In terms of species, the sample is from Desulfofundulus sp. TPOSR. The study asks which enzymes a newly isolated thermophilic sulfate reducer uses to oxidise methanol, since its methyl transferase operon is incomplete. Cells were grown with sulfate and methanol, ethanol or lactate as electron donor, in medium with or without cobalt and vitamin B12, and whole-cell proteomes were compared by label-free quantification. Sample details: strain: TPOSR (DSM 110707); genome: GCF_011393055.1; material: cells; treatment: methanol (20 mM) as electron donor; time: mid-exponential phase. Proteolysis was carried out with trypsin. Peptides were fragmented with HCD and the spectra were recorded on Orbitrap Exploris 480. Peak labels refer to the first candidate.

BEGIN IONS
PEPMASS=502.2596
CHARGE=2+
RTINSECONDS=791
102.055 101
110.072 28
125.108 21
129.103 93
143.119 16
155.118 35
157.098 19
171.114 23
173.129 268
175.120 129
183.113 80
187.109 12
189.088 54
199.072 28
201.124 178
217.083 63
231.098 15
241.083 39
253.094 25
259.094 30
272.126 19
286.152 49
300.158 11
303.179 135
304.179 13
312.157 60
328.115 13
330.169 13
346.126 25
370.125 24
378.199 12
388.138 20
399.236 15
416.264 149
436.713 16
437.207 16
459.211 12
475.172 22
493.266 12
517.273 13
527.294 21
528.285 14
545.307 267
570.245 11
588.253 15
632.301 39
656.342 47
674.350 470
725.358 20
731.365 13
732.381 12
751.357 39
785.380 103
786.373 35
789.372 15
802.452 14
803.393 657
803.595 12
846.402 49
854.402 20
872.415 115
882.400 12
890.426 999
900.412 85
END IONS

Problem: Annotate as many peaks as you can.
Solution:
- y1 +R, 175.120
- y2 +Q, 303.179
- y3 +I, 416.264
- y4 +E, 545.307
- y5 +E, 674.350
- y6 +E, 803.393
- y7 +S, 890.426
- b2 +LS, 201.124
- b3 +E, 330.169
- b4 +E, 459.211
- b5 +E, 588.253
- y2-17, 286.152
- y3-17, 399.236
- y4-18, 527.294
- y4-17, 528.285
- y5-18, 656.342
- y6-18, 785.380
- y6-17, 786.373
- y7-18, 872.415
- y7-18(2+), 436.713
- y7-17(2+), 437.207
- b2-18, 183.113
- b3-18, 312.157
- b5-18, 570.245
- a2, 173.129
- int. SE-28, 189.088
- int. SE-18, 199.072
- int. SE, 217.083
- int. EE-28, 231.098
- int. EE-18, 241.083
- int. EE, 259.094
- int. SEE-18, 328.115
- int. SEE, 346.126
- int. EEE-18, 370.125
- int. EEE, 388.138
- int. SEEE, 475.172
- E immonium, 102.055

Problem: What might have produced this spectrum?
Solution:
1) LSEEEIQR	99%

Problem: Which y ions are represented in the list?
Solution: y1, y2, y3, y4, y5, y6 and y7.